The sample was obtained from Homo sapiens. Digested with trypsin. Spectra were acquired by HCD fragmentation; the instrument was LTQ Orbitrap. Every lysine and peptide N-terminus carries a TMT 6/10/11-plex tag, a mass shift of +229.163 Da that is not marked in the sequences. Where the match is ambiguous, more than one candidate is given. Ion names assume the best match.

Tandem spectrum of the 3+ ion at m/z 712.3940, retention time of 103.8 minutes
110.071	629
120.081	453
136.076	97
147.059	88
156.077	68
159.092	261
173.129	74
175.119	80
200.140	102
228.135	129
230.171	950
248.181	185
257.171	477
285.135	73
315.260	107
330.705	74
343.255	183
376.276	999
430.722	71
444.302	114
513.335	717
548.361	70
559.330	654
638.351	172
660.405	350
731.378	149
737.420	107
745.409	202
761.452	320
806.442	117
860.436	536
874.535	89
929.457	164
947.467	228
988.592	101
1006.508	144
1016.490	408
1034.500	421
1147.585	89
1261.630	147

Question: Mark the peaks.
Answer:
immonium H	110.071
immonium F	120.081
immonium W	159.092
internal IN-CO	200.140
internal IN	228.135
intact tag	230.171
y2^2	257.171
internal FH	285.135
a1	315.260
y3^2	330.705
b1	343.255
y1	376.276
b2	444.302
y2	513.335
b3	559.330
y3	660.405
b4	745.409
y4	761.452
b5	860.436
y5	874.535
b6-H2O	929.457
b6	947.467
a7	1006.508
b7-H2O	1016.490
b7	1034.500
b8	1147.585
b9	1261.630

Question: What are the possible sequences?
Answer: ITDWDSSINLTFHK
Confidence: 0.99
Other contenders: none